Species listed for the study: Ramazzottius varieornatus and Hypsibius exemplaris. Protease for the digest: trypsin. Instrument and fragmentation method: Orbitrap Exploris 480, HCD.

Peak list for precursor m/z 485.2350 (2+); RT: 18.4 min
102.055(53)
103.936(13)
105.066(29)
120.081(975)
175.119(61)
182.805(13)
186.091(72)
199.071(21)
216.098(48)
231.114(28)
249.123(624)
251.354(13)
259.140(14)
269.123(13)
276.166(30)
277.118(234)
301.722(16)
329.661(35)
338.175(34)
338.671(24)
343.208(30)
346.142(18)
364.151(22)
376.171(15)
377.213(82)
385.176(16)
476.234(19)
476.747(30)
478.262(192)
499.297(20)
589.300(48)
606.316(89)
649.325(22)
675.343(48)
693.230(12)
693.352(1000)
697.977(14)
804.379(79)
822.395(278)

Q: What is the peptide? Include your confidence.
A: FESQTTTR
Reliability: 0.99

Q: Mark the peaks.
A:
102.06: Imm-E
120.08: Imm-F
175.12: y1
216.10: internal-SQ
249.12: a2
259.14: y2-NH3
276.17: y2
277.12: b2
338.18: y6-H2O 2+
338.67: y6-NH3 2+
346.14: b3-H2O
364.15: b3
377.21: y3
476.23: precursor-H2O 2+
478.26: y4
589.30: y5-NH3
606.32: y5
675.34: y6-H2O
693.35: y6
804.38: y7-H2O
822.40: y7

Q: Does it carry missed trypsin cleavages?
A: None present.